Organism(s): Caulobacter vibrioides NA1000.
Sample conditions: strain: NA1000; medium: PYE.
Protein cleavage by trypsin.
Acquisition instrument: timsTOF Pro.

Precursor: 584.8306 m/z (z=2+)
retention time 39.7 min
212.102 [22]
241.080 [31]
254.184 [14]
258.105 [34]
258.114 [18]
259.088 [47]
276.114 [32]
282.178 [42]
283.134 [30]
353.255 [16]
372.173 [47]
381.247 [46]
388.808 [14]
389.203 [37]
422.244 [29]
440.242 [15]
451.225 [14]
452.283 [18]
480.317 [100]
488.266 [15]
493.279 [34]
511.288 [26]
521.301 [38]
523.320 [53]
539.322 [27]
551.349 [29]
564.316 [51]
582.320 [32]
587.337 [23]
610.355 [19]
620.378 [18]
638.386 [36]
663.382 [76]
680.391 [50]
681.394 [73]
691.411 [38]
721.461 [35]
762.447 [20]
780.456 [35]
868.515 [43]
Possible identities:
1. AASAPAIVVIQE - 90%
Mods: none | Monoisotopic mass: 1167.6499 Da | Mass error: -2.8 ppm | Share of listed intensity explained: 60% | Species: Caulobacter vibrioides | Measured neutral mass: 1167.647 Da | Termini: one end was not made by the enzyme | Order taken from the database: A1-A4, P5-I7, Q11-E12
Marked peaks:
y2: 276.114
y3: 389.203
y4: 488.266
y5: 587.337
y8: 868.515
b7: 582.320
b8: 681.394
b9: 780.456
y2-18: 258.105
y2-17: 259.088
y3-17: 372.173
b3-18: 212.102
b4-18: 283.134
b6-18: 451.225
b7-18: 564.316
b8-18: 663.382
b9-18: 762.447
int. PAI: 282.178
int. PAIV: 381.247
int. PAIVV: 480.317